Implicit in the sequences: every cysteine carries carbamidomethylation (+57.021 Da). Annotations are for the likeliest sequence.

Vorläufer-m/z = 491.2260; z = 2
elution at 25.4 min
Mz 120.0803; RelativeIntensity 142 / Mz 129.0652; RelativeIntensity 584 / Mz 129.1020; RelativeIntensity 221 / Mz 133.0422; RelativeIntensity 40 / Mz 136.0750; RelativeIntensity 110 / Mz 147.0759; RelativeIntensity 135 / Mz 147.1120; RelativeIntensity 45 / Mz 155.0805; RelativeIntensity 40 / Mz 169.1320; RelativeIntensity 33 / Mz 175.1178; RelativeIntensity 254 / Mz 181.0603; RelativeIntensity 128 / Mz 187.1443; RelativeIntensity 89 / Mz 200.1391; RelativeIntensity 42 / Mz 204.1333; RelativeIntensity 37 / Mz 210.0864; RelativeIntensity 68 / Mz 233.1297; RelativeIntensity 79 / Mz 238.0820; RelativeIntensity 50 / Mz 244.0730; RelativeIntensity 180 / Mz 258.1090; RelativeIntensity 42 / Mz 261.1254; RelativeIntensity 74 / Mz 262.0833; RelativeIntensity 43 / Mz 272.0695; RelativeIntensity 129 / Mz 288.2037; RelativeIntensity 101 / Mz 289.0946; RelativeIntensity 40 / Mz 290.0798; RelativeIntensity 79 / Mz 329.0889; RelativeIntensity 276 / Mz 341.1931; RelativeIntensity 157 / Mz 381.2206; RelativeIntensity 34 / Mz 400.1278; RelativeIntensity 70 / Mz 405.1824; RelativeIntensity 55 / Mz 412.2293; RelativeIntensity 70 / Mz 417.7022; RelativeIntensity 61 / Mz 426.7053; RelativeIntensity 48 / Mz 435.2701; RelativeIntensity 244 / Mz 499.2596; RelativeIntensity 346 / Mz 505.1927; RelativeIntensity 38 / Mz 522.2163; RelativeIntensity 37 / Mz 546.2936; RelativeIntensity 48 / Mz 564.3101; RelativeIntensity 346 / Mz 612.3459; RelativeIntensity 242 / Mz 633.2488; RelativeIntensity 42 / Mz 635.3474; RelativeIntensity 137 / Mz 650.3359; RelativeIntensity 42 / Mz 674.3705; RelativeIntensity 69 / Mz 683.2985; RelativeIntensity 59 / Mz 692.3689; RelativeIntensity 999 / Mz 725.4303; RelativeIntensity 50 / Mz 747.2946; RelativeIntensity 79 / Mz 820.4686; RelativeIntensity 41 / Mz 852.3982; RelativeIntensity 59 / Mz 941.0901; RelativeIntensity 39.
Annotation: 120.0803: imm. F; 129.0652: GA internal; 133.0422: imm. C(cam); 175.1178: y1; 258.1090: GAE internal; 262.0833: a2; 272.0695: b2-18; 288.2037: y2; 289.0946: CGA internal; 290.0798: b2; 329.0889: b3-18; 400.1278: b4-18; 417.7022: y7-18^2+; 426.7053: y7^2+; 435.2701: y3; 564.3101: y4; 635.3474: y5; 692.3689: y6; 852.3982: y7
Putative peptide: ECGAEFIR
Confidence: 0.99
Elemental formula: C41H64N12O14S; Matched intensity: 57%; From protein: Ubiquitin conjugation factor E4 ufd-2 (ufd-2, Q09349); Protein positions: 700-707

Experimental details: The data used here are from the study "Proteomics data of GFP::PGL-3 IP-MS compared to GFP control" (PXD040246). The sample derives from Caenorhabditis elegans. Sample details: material: embryos; treatment: heat stress (26 °C); extract: GFP-Trap immunoprecipitation. Protein digestion was performed with trypsin. Run on Orbitrap Exploris 480, fragmented with HCD.